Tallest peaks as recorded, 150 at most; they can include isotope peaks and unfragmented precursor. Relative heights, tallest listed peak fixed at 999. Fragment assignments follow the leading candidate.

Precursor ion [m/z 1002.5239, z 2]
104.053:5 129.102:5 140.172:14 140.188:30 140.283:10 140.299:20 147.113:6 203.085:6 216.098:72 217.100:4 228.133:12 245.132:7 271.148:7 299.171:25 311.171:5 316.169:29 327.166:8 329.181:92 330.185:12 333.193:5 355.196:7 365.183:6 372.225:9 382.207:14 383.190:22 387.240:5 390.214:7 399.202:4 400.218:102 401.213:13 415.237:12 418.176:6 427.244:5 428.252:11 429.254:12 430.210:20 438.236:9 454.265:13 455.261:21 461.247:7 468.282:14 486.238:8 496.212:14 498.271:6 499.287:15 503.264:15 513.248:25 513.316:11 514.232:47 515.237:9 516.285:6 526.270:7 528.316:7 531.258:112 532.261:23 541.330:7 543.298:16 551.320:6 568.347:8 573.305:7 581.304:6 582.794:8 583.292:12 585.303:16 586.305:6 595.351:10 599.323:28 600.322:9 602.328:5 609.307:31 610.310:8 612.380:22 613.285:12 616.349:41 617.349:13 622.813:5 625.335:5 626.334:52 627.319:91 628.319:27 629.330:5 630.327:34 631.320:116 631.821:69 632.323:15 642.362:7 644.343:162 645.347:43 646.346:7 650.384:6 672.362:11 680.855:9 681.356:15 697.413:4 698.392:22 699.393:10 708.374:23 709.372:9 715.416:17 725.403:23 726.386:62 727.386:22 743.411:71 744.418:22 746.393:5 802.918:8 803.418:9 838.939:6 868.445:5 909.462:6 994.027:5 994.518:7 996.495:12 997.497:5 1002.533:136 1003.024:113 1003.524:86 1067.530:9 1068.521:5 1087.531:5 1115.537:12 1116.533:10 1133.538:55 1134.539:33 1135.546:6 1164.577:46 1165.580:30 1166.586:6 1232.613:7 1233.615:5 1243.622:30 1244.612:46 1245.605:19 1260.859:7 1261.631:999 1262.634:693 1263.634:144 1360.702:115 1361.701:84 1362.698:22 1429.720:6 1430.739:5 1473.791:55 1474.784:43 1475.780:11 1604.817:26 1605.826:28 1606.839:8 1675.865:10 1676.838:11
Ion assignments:
mz,ion
147.113,y1 +K
333.193,y2 +W
390.214,y3 +G
461.247,y4 +A
746.393,y6 +RE
909.462,y7 +Y
996.495,y8 +S
1067.530,y9 +A
1164.577,y10 +P
582.794,y10 2+
1261.631,y11 +P
631.320,y11 2+
1360.702,y12 +V
680.855,y12 2+
1473.791,y13 +L
1604.817,y14 +M
802.918,y14 2+
1675.865,y15 +A
216.098,b2 +TN
329.181,b3 +L
400.218,b4 +A
531.258,b5 +M
644.343,b6 +L
743.411,b7 +V
129.102,y1-H2O
316.169,y2-NH3
1243.622,y11-H2O
1244.612,y11-NH3
311.171,b3-H2O
382.207,b4-H2O
383.190,b4-NH3
513.248,b5-H2O
514.232,b5-NH3
626.334,b6-H2O
627.319,b6-NH3
725.403,b7-H2O
726.386,b7-NH3
372.225,a4
503.264,a5
616.349,a6
715.416,a7
203.085,int(AM)
228.133,int(NL)
245.132,int(ML)
299.171,int(NLA)
415.237,int(AMLV)
429.254,int(LAML)
430.210,int(NLAM)
104.053,M immonium
217.100,b2 M+1
330.185,b3 M+1
515.237,b5-NH3 M+1
532.261,b5 M+1
617.349,a6 M+1
628.319,b6-NH3 M+1
631.821,y11 2+ M+1
632.323,y11 2+ M+2
645.347,b6 M+1
646.346,b6 M+2
727.386,b7-NH3 M+1
744.418,b7 M+1
803.418,y14 2+ M+1
997.497,y8 M+1
1165.580,y10 M+1
1166.586,y10 M+2
1245.605,y11-NH3 M+1
1262.634,y11 M+1
1263.634,y11 M+2
1361.701,y12 M+1
1362.698,y12 M+2
1474.784,y13 M+1
1475.780,y13 M+2
1605.826,y14 M+1
1606.839,y14 M+2
Leading candidate: TNLAMLVPPASYREAGWK
Probability correct: 90%
Alternative assignments: nothing close
Modifications: none
Formula: C91H142N24O25S
Error: +1.7 ppm
Explained intensity: 78%
Bonds covered: 15 of 17
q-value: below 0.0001
Source protein: Phosphoenolpyruvate carboxykinase [GTP] (pckG, B2URF0)
Residues: 277-294
Organism: Akkermansia muciniphila
Observed mass: 2003.033 Da
Residues whose order the peaks leave open: T1-N2, R13-E14

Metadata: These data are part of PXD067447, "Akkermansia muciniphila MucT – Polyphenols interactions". Organism: Akkermansia muciniphila ATCC BAA-835. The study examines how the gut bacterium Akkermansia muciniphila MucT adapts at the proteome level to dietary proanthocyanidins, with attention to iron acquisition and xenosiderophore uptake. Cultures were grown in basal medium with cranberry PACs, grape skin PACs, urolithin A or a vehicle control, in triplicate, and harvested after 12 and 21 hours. Proteins were digested with trypsin. MS instrument: Orbitrap Exploris 480 | fragmentation: HCD.